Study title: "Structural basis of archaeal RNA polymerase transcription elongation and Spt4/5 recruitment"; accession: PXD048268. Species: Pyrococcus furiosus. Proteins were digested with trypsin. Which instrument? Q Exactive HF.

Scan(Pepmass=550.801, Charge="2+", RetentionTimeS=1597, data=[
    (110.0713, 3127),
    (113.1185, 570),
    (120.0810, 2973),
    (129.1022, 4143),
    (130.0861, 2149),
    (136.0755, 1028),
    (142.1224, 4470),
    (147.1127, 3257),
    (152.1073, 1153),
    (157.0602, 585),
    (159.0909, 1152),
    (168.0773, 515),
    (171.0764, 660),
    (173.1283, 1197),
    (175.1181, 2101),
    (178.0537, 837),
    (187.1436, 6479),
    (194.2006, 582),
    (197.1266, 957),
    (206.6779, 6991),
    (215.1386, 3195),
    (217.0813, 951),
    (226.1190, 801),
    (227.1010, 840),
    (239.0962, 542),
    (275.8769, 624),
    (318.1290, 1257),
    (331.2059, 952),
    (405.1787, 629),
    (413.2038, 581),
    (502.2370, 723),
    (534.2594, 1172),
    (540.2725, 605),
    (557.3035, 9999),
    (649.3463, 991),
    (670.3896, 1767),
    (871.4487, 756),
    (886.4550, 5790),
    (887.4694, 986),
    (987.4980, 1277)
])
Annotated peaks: 175.1181 y1, 187.1436 a2, 197.1266 b2-H2O, 215.1386 b2, 217.0813 int SE, 227.1010 int PE, 318.1290 int TSE, 331.2059 y3, 413.2038 b4-H2O, 540.2725 y5-NH3, 557.3035 y5, 670.3896 y6, 886.4550 y8, 987.4980 y9
Likeliest peptide: ITSEIPEVGR (confidence 99%)
Modified residues: none
Calculated monoisotopic mass: 1099.5873 Da
Intensity explained: 46%
Bond coverage: 6 of 9
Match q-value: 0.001
Protein: GMP synthase [glutamine-hydrolyzing] subunit B (guaAB, Q8U0R8)
Residues: 288-297
Taxon: Pyrococcus furiosus
Measured neutral mass: 1099.587 Da
Stretches of unproven order: S3-E4, P6-E7, V8-G9